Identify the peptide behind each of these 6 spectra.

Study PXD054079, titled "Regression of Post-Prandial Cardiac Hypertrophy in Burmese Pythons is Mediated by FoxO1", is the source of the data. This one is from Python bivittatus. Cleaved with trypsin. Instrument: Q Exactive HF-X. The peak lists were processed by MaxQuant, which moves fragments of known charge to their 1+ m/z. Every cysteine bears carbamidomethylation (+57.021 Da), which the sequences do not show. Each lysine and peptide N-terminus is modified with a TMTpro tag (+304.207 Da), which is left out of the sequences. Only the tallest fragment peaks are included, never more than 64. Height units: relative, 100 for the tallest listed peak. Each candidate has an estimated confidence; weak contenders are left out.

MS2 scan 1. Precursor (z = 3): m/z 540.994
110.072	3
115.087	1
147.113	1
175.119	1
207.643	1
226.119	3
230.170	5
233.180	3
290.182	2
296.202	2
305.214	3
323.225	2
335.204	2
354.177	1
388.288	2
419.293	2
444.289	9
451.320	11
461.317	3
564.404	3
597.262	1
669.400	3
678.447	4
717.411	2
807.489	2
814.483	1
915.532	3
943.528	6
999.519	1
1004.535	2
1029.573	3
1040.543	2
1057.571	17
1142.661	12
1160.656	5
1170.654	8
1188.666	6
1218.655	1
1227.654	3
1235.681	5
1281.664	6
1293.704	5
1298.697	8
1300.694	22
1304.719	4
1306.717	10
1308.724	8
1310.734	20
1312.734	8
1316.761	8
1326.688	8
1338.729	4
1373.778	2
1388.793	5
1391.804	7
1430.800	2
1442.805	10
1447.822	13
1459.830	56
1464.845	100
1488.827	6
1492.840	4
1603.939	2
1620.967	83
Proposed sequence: RPQQENIK, probability 0.90
Molecular formula: C58[13C]14H123N17[15N]4O20; Bonds covered: 5 of 7; Taxon: Python bivittatus; Precursor neutral mass: 1619.960 Da
Matched peaks:
305.214 → whole tag
335.204 → b_3-NH3(2+)
451.320 → y_1
461.317 → b_1
564.404 → y_2
669.400 → b_3-NH3
678.447 → y_3
807.489 → y_4
814.483 → b_4
915.532 → a_5
943.528 → b_5
1029.573 → a_6
1040.543 → b_6-NH3
1057.571 → b_6
1142.661 → a_7
1160.656 → y_7
1170.654 → b_7
1620.967 → precursor

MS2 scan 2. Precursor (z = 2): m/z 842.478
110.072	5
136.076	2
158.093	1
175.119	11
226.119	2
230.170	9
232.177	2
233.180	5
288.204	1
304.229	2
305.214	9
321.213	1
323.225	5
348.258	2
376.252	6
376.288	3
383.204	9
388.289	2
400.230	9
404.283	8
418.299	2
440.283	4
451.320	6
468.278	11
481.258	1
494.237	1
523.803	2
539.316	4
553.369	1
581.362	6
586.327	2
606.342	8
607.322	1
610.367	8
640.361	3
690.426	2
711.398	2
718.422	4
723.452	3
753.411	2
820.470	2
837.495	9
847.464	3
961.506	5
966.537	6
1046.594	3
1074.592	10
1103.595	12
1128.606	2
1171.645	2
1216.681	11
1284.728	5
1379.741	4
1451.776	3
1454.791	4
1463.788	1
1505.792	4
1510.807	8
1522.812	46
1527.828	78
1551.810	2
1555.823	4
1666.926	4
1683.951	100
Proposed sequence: YLHENLPIPQR, probability 0.99
Molecular formula: C71[13C]7H123N19[15N]2O20; Bonds covered: 9 of 10; Taxon: Python bivittatus; Precursor neutral mass: 1682.941 Da
Matched peaks:
110.072 → immonium H
136.076 → immonium Y
158.093 → y_1-NH3
175.119 → y_1
305.214 → whole tag
383.204 → y_3-NH3
400.230 → y_3
440.283 → a_1
468.278 → b_1
481.258 → b_5(2+)
494.237 → internal LHEN
553.369 → a_2
581.362 → b_2
586.327 → b_7(2+)
610.367 → y_5
690.426 → a_3
718.422 → b_3
723.452 → y_6
820.470 → y_7-NH3
837.495 → y_7
847.464 → b_4
961.506 → b_5
966.537 → y_8
1046.594 → a_6
1074.592 → b_6
1103.595 → y_9
1171.645 → b_7
1216.681 → y_10
1284.728 → b_8
1683.951 → precursor

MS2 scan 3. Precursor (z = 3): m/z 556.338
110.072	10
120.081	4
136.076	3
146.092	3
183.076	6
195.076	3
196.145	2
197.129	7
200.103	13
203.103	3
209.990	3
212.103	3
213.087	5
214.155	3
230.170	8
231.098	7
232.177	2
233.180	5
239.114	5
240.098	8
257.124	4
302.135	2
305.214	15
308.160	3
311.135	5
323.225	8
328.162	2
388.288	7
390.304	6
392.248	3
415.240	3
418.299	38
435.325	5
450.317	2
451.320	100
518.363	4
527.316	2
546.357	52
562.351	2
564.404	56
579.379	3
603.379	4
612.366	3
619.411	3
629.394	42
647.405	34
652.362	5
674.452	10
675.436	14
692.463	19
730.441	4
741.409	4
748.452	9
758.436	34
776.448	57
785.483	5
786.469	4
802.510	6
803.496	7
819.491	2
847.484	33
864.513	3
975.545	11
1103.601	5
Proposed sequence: LQTEAQQLK, probability 0.99
Molecular formula: C61[13C]14H129N15[15N]4O22; Bonds covered: 8 of 8; Taxon: Python bivittatus; Precursor neutral mass: 1665.992 Da
Matched peaks:
200.103 → internal AQ
203.103 → internal TE-CO
213.087 → internal TE-H2O
231.098 → internal TE
257.124 → internal QQ
302.135 → internal TEA
305.214 → whole tag
328.162 → internal AQQ
390.304 → a_1
418.299 → b_1
451.320 → y_1
518.363 → a_2
546.357 → b_2
564.404 → y_2
619.411 → a_3
629.394 → b_3-H2O
647.405 → b_3
674.452 → y_3-H2O
675.436 → y_3-NH3
692.463 → y_3
748.452 → a_4
758.436 → b_4-H2O
776.448 → b_4
802.510 → y_4-H2O
803.496 → y_4-NH3
819.491 → a_5
847.484 → b_5
975.545 → b_6
1103.601 → b_7

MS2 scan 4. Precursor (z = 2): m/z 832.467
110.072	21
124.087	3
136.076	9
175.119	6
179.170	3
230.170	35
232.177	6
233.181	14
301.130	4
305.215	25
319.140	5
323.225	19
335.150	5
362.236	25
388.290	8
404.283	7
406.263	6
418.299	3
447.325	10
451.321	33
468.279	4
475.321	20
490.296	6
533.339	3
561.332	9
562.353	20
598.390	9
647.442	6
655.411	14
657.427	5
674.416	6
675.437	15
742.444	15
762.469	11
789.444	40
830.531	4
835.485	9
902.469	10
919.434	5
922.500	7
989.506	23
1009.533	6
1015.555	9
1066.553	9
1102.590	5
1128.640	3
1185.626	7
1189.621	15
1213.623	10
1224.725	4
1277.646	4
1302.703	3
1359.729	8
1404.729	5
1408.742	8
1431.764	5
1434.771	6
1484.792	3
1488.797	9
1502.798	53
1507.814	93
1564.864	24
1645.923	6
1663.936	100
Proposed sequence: GISLSCSGFK, probability 0.99
Molecular formula: C61[13C]14H124N14[15N]4O21S; Bonds covered: 9 of 9; Taxon: Python bivittatus; Precursor neutral mass: 1662.919 Da
Matched peaks:
305.215 → whole tag
362.236 → b_1
447.325 → a_2
451.321 → y_1
475.321 → b_2
562.353 → b_3
598.390 → y_2
647.442 → a_4
655.411 → y_3
657.427 → b_4-H2O
675.437 → b_4
742.444 → y_4
762.469 → b_5
902.469 → y_5
922.500 → b_6
989.506 → y_6
1009.533 → b_7
1066.553 → b_8
1102.590 → y_7
1185.626 → a_9
1189.621 → y_8
1213.623 → b_9
1302.703 → y_9
1663.936 → precursor

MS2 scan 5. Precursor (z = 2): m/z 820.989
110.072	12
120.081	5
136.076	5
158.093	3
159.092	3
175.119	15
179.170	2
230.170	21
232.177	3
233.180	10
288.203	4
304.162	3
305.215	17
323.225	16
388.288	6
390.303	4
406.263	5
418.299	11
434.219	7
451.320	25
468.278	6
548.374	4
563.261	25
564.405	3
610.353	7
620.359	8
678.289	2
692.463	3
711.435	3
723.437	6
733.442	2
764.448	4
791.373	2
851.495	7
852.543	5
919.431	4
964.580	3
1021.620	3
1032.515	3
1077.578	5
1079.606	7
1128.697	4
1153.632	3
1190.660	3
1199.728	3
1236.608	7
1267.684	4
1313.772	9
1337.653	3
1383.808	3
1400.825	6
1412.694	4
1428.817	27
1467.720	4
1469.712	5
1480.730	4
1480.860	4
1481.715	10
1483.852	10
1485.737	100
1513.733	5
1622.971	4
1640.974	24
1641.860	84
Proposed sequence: LSDLSEQLK, probability 0.90
Molecular formula: C60[13C]14H127N13[15N]4O23; Bonds covered: 6 of 8; Taxon: Python bivittatus; Precursor neutral mass: 1639.963 Da
Matched peaks:
305.215 → whole tag
390.303 → a_1
418.299 → b_1
451.320 → y_1
564.405 → y_2
620.359 → b_3
692.463 → y_3
733.442 → b_4
1021.620 → y_6
1077.578 → b_7
1190.660 → b_8
1640.974 → precursor

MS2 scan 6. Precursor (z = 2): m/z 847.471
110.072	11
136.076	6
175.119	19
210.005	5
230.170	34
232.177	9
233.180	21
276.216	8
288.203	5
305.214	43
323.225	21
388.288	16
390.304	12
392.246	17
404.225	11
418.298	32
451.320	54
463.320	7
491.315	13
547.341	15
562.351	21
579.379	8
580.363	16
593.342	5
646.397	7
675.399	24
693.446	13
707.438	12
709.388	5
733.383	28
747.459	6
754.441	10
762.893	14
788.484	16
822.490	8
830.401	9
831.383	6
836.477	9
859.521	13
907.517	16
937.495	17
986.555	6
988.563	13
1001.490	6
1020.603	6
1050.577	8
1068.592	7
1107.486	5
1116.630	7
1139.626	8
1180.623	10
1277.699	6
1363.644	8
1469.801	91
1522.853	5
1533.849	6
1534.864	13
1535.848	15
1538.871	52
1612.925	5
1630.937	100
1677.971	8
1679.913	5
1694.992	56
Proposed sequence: SVAM(ox)YEIEK, probability 0.99
Molecular formula: C63[13C]14H126N12[15N]4O23S; Bonds covered: 8 of 8; Taxon: Python bivittatus; Precursor neutral mass: 1692.927 Da
Matched peaks:
136.076 → immonium Y
305.214 → whole tag
392.246 → b_1
451.320 → y_1
463.320 → a_2
491.315 → b_2
562.351 → b_3
580.363 → y_2
693.446 → y_3
709.388 → b_4
822.490 → y_4
937.495 → b_6-CH4SO
1001.490 → b_6
1050.577 → b_7-CH4SO
1068.592 → y_6-CH4SO
1139.626 → y_7-CH4SO